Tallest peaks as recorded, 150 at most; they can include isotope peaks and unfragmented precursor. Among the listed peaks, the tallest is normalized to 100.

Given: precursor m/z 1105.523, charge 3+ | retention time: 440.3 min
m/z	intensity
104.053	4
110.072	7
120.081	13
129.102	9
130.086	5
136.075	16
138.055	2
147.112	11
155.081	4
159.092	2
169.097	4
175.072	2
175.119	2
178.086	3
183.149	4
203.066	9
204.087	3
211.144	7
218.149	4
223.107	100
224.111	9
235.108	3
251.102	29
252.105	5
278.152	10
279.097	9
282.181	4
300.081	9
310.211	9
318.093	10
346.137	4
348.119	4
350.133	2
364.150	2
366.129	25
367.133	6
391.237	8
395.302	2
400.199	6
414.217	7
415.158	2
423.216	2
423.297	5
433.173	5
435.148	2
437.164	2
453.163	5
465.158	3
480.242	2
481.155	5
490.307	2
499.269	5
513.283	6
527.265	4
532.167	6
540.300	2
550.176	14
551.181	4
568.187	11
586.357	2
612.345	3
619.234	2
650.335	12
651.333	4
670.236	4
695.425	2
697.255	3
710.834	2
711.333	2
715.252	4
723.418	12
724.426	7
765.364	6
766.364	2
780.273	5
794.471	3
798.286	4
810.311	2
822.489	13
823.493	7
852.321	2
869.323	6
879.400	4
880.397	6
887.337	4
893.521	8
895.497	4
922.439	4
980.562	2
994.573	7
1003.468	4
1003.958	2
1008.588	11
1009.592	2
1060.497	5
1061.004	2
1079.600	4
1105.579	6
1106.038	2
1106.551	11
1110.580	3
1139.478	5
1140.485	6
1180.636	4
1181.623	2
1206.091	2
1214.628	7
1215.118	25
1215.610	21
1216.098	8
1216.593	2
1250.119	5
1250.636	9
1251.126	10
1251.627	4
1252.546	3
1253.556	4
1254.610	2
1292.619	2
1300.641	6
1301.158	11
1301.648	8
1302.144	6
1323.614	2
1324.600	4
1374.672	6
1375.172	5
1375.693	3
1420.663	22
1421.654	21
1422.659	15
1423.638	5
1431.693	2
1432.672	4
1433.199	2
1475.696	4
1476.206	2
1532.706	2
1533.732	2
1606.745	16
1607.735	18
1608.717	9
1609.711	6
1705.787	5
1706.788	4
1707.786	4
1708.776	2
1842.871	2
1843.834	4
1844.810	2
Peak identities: 147.112 [y1 +K] | 278.152 [y2 +M] | 391.237 [y3 +I] | 490.307 [y4 +V] | 650.335 [y5 +C[+57.0215]] | 765.364 [y6 +D] | 879.400 [y7 +N] | 1139.478 [y9 +ME] | 1252.546 [y10 +L] | 1323.614 [y11 +A] | 1420.663 [y12 +P] | 710.834 [y12++] | 1606.745 [y13 +W] | 1705.787 [y14 +V] | 1842.871 [y15 +H] | 1003.468 [y16++ +Y] | 1214.628 [y20++] | 1250.119 [y21++ +A] | 1300.641 [y22++ +T] | 1431.693 [y24++ +DF] | 1532.706 [y26++ +DS] | 251.102 [b2 +SY] | 366.129 [b3 +D] | 453.163 [b4 +S] | 568.187 [b5 +D] | 715.252 [b6 +F] | 887.337 [b8 +TA] | 129.102 [y1-H2O] | 130.086 [y1-NH3] | 1206.091 [y20-NH3++] | 348.119 [b3-H2O] | 435.148 [b4-H2O] | 550.176 [b5-H2O] | 697.255 [b6-H2O] | 798.286 [b7-H2O] | 869.323 [b8-H2O] | 1324.600 [b23-NH3++] | 223.107 [a2] | 169.097 [internal AP] | 175.072 [internal DS-CO] | 183.149 [internal PL-CO] | 203.066 [internal DS] | 211.144 [internal PL] | 279.097 [internal YD] | 282.181 [internal APL] | 300.081 [internal DSD-H2O] | 310.211 [internal PLV] | 318.093 [internal DSD] | 346.137 [internal DFT-H2O] | 350.133 [internal SDF] | 364.150 [internal DFT] | 400.199 [internal YHV] | 423.216 [internal HVW] | 423.297 [internal PLVL] | 465.158 [internal DSDF] | 481.155 [internal YDSD] | 513.283 [internal VLYH] | 586.357 [internal PLVLY] | 723.418 [internal PLVLYH] | 104.053 [immonium M] | 110.072 [immonium H] | 120.081 [immonium F] | 136.075 [immonium Y] | 159.092 [immonium W] | 224.111 [a2 isotope] | 252.105 [b2 isotope] | 367.133 [b3 isotope] | 551.181 [b5-H2O isotope] | 651.333 [y5 isotope] | 711.333 [y12++ isotope] | 724.426 [internal PLVLYH isotope] | 766.364 [y6 isotope] | 1140.485 [y9 isotope] | 1253.556 [y10 isotope] | 1607.735 [y13 isotope] | 1706.788 [y14 isotope] | 1707.786 [y14 2nd isotope] | 1708.776 [y14 3rd isotope]
Suggested sequence: SYDSDFTAPLVLYHVWPALMENDC[+57.0215]VIMK
Conf.: almost certain, 99%
Alternatives: none
Chemical formula: C151H224N34O44S3
Monoisotopic mass: 3313.5498 Da
Taxon: Homo sapiens
Residues whose order the peaks leave open: S1-Y2, P9-L12, M20-E21

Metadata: Sampled organism(s): Homo sapiens. Conditions of this sample: material: ejaculated spermatozoa. enzyme=trypsin. Fragment ions were generated by HCD.